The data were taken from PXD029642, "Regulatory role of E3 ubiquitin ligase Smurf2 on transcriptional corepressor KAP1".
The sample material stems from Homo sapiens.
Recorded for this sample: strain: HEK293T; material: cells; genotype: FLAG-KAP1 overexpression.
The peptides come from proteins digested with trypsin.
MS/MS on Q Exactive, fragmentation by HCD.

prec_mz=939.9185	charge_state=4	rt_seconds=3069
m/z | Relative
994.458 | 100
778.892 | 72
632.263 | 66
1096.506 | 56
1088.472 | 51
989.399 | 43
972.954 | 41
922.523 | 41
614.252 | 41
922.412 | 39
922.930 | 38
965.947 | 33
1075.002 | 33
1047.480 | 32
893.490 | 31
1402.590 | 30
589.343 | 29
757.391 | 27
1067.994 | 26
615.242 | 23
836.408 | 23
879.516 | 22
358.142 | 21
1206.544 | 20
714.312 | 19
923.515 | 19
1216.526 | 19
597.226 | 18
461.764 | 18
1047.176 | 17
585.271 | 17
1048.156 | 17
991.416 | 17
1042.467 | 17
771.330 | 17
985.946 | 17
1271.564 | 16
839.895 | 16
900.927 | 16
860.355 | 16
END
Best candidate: QGSGSSQPMEVQEGYGFGSGDDPYSSAEPHVSGVK(carb)R
Confidence: 0.30
Also possible: none of these (0.70)
Assignments: 358.142 = int PME, 461.764 = y8^2+, 585.271 = int PMEVQ, 589.343 = y5, 614.252 = b7-18, 615.242 = b7-17, 632.263 = b7, 714.312 = int PMEVQE, 778.892 = y14^2+, 836.408 = y15^2+, 860.355 = b9, 922.523 = y8, 965.947 = y18^2+, 985.946 = y19-17^2+, 989.399 = b10, 994.458 = y19^2+, 1042.467 = y29^3+, 1067.994 = y20^2+, 1088.472 = b11, 1096.506 = y21^2+, 1206.544 = y23^2+, 1216.526 = b12, 1402.590 = b14